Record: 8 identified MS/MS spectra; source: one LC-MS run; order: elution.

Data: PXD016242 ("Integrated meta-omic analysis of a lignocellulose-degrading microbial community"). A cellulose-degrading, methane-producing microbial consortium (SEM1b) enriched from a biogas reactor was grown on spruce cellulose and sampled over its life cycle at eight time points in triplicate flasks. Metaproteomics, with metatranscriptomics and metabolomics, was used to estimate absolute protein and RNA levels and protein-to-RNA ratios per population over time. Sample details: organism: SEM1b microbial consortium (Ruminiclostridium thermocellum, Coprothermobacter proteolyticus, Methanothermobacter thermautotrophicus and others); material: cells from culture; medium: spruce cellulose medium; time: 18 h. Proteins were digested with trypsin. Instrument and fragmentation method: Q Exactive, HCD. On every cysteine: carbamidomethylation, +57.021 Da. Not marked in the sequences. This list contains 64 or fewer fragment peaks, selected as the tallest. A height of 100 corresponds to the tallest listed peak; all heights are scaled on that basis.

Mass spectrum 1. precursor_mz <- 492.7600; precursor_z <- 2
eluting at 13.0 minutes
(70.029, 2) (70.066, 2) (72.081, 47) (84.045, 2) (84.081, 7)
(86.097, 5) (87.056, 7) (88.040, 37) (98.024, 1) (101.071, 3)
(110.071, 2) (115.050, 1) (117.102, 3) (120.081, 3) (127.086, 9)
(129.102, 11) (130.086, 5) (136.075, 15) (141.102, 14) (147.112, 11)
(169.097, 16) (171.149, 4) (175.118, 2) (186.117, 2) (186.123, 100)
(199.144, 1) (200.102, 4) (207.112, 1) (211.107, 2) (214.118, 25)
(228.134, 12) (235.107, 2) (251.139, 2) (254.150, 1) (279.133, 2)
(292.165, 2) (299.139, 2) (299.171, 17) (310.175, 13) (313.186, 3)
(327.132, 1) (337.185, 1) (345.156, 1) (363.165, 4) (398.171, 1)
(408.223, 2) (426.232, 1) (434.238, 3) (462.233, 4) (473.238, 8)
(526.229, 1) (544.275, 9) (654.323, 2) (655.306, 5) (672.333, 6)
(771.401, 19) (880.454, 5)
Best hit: NVVQAYYK 0.99
Measured neutral mass: 983.505 Da
Peaks accounted for:
72.081 imm. V
84.045 imm. Q-NH3
84.081 imm. K-NH3
87.056 a1
101.071 imm. Q
129.102 y1-H2O
130.086 y1-NH3
136.075 imm. Y
147.112 y1
171.149 internal VV-CO
186.123 a2
199.144 internal VV
200.102 internal QA
207.112 internal AY-CO
214.118 b2
228.134 internal VQ
235.107 internal AY
292.165 y2-H2O
299.139 internal YY-CO
299.171 internal VQA
310.175 y2
313.186 b3
327.132 internal YY
363.165 internal QAY
398.171 internal AYY
462.233 internal VQAY
473.238 y3
526.229 internal QAYY
544.275 y4
655.306 y5-NH3
672.333 y5
771.401 y6

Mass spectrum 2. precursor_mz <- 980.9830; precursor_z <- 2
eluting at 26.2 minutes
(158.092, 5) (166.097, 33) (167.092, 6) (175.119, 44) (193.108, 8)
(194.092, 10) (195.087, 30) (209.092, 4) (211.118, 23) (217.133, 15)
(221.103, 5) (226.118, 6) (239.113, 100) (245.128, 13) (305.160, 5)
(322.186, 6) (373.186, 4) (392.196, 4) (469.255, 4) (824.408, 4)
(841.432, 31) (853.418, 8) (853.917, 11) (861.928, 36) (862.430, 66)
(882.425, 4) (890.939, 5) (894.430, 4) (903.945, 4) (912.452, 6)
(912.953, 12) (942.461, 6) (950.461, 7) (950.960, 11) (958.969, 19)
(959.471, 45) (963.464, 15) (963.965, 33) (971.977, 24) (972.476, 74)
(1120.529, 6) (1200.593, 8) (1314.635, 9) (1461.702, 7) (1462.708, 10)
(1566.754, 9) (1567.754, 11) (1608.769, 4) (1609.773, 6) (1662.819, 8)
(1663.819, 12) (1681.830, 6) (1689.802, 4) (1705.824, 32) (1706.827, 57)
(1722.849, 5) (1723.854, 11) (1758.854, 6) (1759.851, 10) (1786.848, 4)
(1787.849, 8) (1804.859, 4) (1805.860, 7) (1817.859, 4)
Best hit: HTPFFNGYRPQFFFR 0.90
Measured neutral mass: 1959.951 Da
Peaks accounted for:
158.092 y1-NH3
175.119 y1
211.118 a2
217.133 internal PF-CO
221.103 b2-H2O
226.118 internal PQ
239.113 b2
245.128 internal PF
305.160 y2-NH3
322.186 y2
373.186 internal PQF
392.196 internal PFF
469.255 y3
824.408 y6-NH3
841.432 y6
853.418 y13-NH3++
853.917 y13-NH3++ iso1
861.928 y13++
862.430 y13++ iso1
903.945 y14-NH3++
912.452 y14++
912.953 y14++ iso1
971.977 precursor-H2O++
972.476 precursor-NH3++
1120.529 b9
1200.593 y9-NH3
1314.635 y10-NH3
1461.702 y11-NH3
1462.708 y11-NH3 iso1
1608.769 y12-NH3
1609.773 y12-NH3 iso1
1705.824 y13-NH3
1706.827 y13-NH3 iso1
1722.849 y13
1723.854 y13 iso1
1758.854 a14
1759.851 a14 iso1
1786.848 b14

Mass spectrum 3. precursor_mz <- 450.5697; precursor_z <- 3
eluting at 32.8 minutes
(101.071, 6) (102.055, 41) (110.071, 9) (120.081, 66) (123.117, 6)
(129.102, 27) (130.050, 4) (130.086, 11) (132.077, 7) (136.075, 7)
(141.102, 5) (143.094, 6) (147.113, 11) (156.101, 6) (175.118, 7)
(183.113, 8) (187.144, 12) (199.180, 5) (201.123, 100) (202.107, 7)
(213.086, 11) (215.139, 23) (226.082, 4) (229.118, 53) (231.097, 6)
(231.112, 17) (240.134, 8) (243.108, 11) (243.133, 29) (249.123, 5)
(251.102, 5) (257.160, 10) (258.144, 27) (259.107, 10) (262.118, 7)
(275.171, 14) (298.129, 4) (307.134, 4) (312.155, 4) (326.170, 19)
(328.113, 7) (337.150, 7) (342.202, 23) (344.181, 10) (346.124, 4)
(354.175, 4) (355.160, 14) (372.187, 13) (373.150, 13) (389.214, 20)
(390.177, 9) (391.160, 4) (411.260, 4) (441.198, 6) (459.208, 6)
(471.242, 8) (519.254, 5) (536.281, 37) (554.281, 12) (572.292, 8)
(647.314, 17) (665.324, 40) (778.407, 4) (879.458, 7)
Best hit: DLIETIEFNQK 0.99
Measured neutral mass: 1348.687 Da
Peaks accounted for:
101.071 imm. Q
102.055 imm. E
120.081 imm. F
129.102 y1-H2O
130.086 y1-NH3
147.113 y1
187.144 internal TI-CO
201.123 a2
213.086 internal ET-H2O
215.139 internal TI
229.118 b2
231.097 internal ET
243.108 internal NQ
243.133 internal IE
257.160 y2-H2O
258.144 y2-NH3
262.118 internal FN
275.171 y2
326.170 internal IET-H2O
342.202 b3
344.181 internal IET
372.187 y3-NH3
373.150 internal EFN-H2O
389.214 y3
390.177 internal FNQ
391.160 internal EFN
471.242 b4
519.254 y4-NH3
536.281 y4
554.281 b5-H2O
572.292 b5
647.314 y5-H2O
665.324 y5
778.407 y6
879.458 y7

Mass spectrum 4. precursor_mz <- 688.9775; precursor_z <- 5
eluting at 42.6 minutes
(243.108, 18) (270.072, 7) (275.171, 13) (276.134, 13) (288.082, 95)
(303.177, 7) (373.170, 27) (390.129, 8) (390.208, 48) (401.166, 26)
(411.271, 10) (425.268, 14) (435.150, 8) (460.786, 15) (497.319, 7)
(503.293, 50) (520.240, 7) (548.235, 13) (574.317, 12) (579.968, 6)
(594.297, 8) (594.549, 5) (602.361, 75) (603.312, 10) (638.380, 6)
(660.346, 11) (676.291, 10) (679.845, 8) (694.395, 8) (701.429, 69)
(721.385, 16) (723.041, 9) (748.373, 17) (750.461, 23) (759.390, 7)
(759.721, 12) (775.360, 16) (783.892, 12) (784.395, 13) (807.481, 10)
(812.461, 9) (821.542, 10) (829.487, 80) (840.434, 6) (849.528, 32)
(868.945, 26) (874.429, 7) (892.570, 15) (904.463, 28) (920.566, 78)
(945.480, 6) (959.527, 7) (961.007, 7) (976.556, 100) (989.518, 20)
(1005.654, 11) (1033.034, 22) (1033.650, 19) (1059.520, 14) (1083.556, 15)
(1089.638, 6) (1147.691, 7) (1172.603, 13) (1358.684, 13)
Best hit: LLNRPVGVAINQTSGLAGIAHWINSHFGLEGAK 0.99
Measured neutral mass: 3439.851 Da
Peaks accounted for:
275.171 y3
425.268 b8++
460.786 b9++
497.319 b4
574.317 y6
603.312 y17+++
638.380 b12++
679.845 y12++
721.385 y7
748.373 y13++
750.461 b7
783.892 y14++
784.395 y14++ iso1
840.434 y15++
849.528 b8
868.945 y16++
892.570 a9
904.463 y17++
920.566 b9
945.480 y9
961.007 y18++
989.518 y19++
1005.654 a10
1033.034 y20++
1033.650 b10
1059.520 y10
1083.556 y21++
1147.691 b11
1172.603 y11
1358.684 y12
Probably co-isolated: DGDIFQVVLSQR, 2+, precursor 688.86. Ions: b3 288.082, y2 303.177, y3 390.208, b4 401.166, y4 503.293, b5 548.235, y5 602.361, b6 676.291, y6 701.429, b7 775.360, y7 829.487, b8 874.429, y8 976.556, y9 1089.638

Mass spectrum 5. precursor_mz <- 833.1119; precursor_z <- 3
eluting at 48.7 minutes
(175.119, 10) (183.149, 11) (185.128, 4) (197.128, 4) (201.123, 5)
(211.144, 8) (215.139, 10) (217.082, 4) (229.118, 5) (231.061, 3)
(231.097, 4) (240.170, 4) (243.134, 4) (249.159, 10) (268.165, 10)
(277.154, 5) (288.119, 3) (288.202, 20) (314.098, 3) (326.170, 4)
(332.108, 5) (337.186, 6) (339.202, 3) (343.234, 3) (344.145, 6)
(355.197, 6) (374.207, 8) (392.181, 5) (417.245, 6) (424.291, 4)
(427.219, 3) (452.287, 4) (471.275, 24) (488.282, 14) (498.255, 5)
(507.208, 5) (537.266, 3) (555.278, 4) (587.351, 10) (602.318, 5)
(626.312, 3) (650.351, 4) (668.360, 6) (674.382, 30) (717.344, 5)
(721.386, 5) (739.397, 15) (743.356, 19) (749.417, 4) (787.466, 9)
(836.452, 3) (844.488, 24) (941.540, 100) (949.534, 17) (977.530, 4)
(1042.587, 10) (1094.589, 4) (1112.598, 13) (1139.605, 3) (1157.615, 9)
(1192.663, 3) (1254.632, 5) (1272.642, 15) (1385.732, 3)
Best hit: ALGPLSEAPIYIDDTPGLSVAEIR 0.99
Measured neutral mass: 2496.314 Da
Peaks accounted for:
175.119 y1
183.149 internal PL-CO
185.128 b2
201.123 internal LS
211.144 internal PL
215.139 internal EI-CO
217.082 internal SE
229.118 internal ID
231.061 internal DD
243.134 internal EI
249.159 internal IY-CO
268.165 internal LGP
277.154 internal IY
288.119 internal SEA
288.202 y2
314.098 internal DDT-H2O
332.108 internal DDT
339.202 b4
344.145 internal IDD
355.197 internal GPLS
374.207 internal PIY
392.181 internal YID
417.245 y3
424.291 a5
427.219 internal PLSE
452.287 b5
471.275 y9++
488.282 y4
498.255 internal PLSEA
507.208 internal YIDD
587.351 y5
602.318 internal PIYID
650.351 b7-H2O
668.360 b7
674.382 y6
717.344 internal PIYIDD
721.386 b8-H2O
739.397 b8
787.466 y7
836.452 b9
844.488 y8
941.540 y9
949.534 b10
1042.587 y10
1094.589 b11-H2O
1112.598 b11
1139.605 y11-H2O
1157.615 y11
1254.632 y12-H2O
1272.642 y12
1385.732 y13

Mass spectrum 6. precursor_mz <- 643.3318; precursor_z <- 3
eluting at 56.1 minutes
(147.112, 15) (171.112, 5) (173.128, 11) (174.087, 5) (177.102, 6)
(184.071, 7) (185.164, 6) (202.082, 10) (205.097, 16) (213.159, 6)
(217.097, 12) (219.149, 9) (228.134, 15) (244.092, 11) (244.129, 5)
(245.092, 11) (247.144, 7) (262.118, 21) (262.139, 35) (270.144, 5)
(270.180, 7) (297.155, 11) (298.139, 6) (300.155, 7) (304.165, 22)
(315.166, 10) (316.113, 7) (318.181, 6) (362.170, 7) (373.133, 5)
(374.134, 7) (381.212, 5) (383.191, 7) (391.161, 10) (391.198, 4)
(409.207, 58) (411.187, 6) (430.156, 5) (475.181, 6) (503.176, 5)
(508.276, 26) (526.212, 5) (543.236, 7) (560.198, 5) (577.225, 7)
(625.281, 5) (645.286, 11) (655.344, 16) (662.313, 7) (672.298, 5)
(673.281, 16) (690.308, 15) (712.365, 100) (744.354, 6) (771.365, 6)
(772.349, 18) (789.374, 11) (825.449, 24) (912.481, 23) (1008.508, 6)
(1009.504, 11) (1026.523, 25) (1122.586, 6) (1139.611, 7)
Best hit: FNEEGLVLNSLGFVFDK 0.99
Measured neutral mass: 1926.974 Da
Peaks accounted for:
147.112 y1
171.112 internal GL
174.087 internal NS-CO
177.102 internal GF-CO
184.071 internal NS-H2O
185.164 internal LV-CO
202.082 internal NS
205.097 internal GF
213.159 internal LV
219.149 internal FV-CO
228.134 internal LN
244.092 internal NE
244.129 y2-H2O
245.092 b2-NH3
247.144 internal FV
262.118 b2
262.139 y2
270.180 internal GLV
297.155 internal LNS-H2O
300.155 internal EGL
304.165 internal GFV
315.166 internal LNS
316.113 internal EEG
318.181 internal LGF
362.170 internal VFD
373.133 internal NEE
374.134 b3-NH3
391.161 b3
391.198 y3-H2O
409.207 y3
430.156 internal NEEG
503.176 b4-NH3
508.276 y4
560.198 b5-NH3
577.225 b5
655.344 y5
662.313 a6
672.298 b6-H2O
673.281 b6-NH3
690.308 b6
712.365 y6
771.365 b7-H2O
772.349 b7-NH3
789.374 b7
825.449 y7
912.481 y8
1008.508 y9-H2O
1009.504 y9-NH3
1026.523 y9
1122.586 y10-NH3
1139.611 y10

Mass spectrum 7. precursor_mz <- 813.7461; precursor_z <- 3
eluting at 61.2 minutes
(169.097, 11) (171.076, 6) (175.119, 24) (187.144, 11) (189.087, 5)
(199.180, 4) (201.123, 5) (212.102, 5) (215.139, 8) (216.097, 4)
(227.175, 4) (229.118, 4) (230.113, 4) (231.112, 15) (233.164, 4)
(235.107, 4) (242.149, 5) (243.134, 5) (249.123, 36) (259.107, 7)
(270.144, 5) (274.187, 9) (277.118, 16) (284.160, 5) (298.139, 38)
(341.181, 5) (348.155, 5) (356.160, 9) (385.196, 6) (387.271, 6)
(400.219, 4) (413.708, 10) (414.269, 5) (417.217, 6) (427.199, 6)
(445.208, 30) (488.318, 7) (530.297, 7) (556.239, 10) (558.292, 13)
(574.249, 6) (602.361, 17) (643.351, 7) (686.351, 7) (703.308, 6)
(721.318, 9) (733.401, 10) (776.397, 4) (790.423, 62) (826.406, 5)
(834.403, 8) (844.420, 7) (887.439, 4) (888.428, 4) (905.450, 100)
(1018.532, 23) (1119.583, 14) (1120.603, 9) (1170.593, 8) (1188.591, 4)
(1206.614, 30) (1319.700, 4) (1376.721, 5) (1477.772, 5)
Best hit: EFPAEFIQTGISTIDGMNTLVR 0.99
Measured neutral mass: 2438.216 Da
Peaks accounted for:
169.097 internal PA
171.076 internal ST-H2O
175.119 y1
187.144 internal TI-CO
189.087 internal ST
201.123 internal IS
212.102 internal QT-H2O
215.139 internal TI
216.097 internal NT
229.118 internal ID
230.113 internal QT
242.149 internal IQ
249.123 a2
259.107 b2-H2O
274.187 y2
277.118 b2
298.139 internal PAE
348.155 internal AEF
356.160 b3-H2O
387.271 y3
400.219 internal IQTG
427.199 b4-H2O
445.208 b4
488.318 y4
556.239 b5-H2O
558.292 internal PAEFI
574.249 b5
602.361 y5
686.351 internal PAEFIQ
703.308 b6-H2O
721.318 b6
733.401 y6
790.423 y7
834.403 b7
887.439 y8-H2O
888.428 y8-NH3
905.450 y8
1018.532 y9
1119.583 y10
1206.614 y11
1319.700 y12
1376.721 y13
1477.772 y14

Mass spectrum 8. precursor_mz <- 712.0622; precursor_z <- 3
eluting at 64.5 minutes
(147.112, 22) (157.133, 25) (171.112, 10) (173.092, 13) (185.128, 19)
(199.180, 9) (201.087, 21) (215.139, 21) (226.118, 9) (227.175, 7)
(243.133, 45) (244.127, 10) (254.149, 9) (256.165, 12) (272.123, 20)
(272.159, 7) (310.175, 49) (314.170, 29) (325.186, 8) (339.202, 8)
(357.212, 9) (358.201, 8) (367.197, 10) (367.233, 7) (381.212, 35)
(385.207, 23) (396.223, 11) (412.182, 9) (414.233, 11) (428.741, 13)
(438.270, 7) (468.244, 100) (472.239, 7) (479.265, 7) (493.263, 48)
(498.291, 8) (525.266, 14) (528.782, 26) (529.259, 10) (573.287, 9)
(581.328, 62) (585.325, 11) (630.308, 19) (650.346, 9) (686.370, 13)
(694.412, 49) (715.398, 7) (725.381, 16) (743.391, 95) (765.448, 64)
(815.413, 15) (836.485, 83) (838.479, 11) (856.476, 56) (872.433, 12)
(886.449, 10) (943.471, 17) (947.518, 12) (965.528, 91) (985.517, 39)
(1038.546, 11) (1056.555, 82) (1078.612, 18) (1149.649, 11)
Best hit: GIDKDTLIEAIEAALISAYK 0.99
Measured neutral mass: 2133.165 Da
Peaks accounted for:
147.112 y1
157.133 internal AI-CO
171.112 b2
173.092 internal EA-CO
185.128 internal AI
199.180 internal LI-CO
201.087 internal EA
215.139 internal TL
227.175 internal LI
243.133 internal IE
244.127 internal DK
254.149 internal ISA-H2O
256.165 internal AAL
272.123 internal EAA
272.159 internal ISA
310.175 y2
314.170 internal IEA
357.212 internal IDK
381.212 y3
385.207 internal AIEA
396.223 b4-H2O
414.233 b4
428.741 b8++
468.244 y4
472.239 internal IDKD
493.263 b9++
528.782 b10++
529.259 b5
581.328 y5
585.325 b11++
630.308 b6
694.412 y6
715.398 a7
725.381 b7-H2O
743.391 b7
765.448 y7
836.485 y8
856.476 b8
947.518 y9-H2O
965.528 y9
985.517 b9
1038.546 b10-H2O
1056.555 b10
1078.612 y10
1149.649 y11